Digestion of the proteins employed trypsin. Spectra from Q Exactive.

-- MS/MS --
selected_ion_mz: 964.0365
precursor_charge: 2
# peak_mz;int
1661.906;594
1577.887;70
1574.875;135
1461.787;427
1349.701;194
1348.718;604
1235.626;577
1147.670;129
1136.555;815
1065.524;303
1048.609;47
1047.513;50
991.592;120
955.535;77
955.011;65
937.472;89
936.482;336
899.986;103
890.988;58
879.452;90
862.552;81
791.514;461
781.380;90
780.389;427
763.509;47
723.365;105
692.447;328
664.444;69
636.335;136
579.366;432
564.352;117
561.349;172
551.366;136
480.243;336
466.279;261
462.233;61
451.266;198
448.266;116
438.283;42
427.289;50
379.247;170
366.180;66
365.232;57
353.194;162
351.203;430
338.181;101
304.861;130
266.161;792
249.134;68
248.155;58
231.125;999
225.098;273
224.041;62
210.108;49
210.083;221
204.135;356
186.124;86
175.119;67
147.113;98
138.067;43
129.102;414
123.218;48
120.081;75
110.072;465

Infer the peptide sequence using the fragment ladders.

Precursor m/z 964.0365, charge 2+, neutral mass 1926.058 Da.

y ladder, read from the C-terminal end, beginning with water plus a proton (19.018):
y1 147.113: +128.095 = K
y2 204.135: +57.022 = G
y3 351.203: +147.068 = F
y4 480.243: +129.040 = E
y ion 636.335: +156.092 = a gap, perhaps R, or G + V
y ion 723.365: +87.030 = S
y ion 780.389: +57.024 = G
y ion 879.452: +99.063 = V
y ion 936.482: +57.030 = G
y ion 1065.524: +129.042 = E
y ion 1136.555: +71.031 = A
y ion 1235.626: +99.071 = V
y ion 1348.718: +113.092 = L/I
y ion 1461.787: +113.069 = L/I
y ion 1574.875: +113.088 = L/I
y ion 1661.906: +87.031 = S
MH+ exceeds the last y ion by 265.16, corresponding to a gap, perhaps H + K

b ions, from the N-terminus, starting at a proton (1.007):
b2 266.161: +265.154 = a gap, perhaps H + K
b3 353.194: +87.033 = S
b4 466.279: +113.085 = L/I
b5 579.366: +113.087 = L/I
b6 692.447: +113.081 = L/I
b7 791.514: +99.067 = V
b8 862.552: +71.038 = A
b9 991.592: +129.040 = E
b10 1048.609: +57.017 = G
b11 1147.670: +99.061 = V

Putting the steps together: [265.154]SLLLVAEGVGS[156.092]EFGK. This is not a full sequence. Each L may be isoleucine.

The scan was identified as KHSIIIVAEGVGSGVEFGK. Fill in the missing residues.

KH weighs 265.154, for the gap of 265.154.
GV weighs 156.090, for the gap of 156.092.
Whole peptide: calculated 1926.057 Da, measured 1926.058.

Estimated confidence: confident, 99%
What each peak is:
* 147.113 = y1
* 204.135 = y2
* 351.203 = y3
* 480.243 = y4
* 636.335 = y6
* 723.365 = y7
* 780.389 = y8
* 879.452 = y9
* 936.482 = y10
* 1065.524 = y11
* 1136.555 = y12
* 1235.626 = y13
* 1348.718 = y14
* 1461.787 = y15
* 1574.875 = y16
* 1661.906 = y17
* 899.986 = y18²⁺
* 266.161 = b2
* 353.194 = b3
* 466.279 = b4
* 579.366 = b5
* 692.447 = b6
* 791.514 = b7
* 862.552 = b8
* 991.592 = b9
* 1048.609 = b10
* 1147.670 = b11
* 890.988 = b18²⁺
* 129.102 = y1-H2O
* 186.124 = y2-H2O
* 462.233 = y4-H2O
* 1047.513 = y11-H2O
* 248.155 = b2-H2O
* 249.134 = b2-NH3
* 448.266 = b4-H2O
* 561.349 = b5-H2O
* 438.283 = a4
* 551.366 = a5
* 955.535 = p-NH3²⁺
* 225.098 = HS internal
* 338.181 = HSI internal
* 427.289 = SIII internal
* 451.266 = HSII internal
* 110.072 = H immonium
* 120.081 = F immonium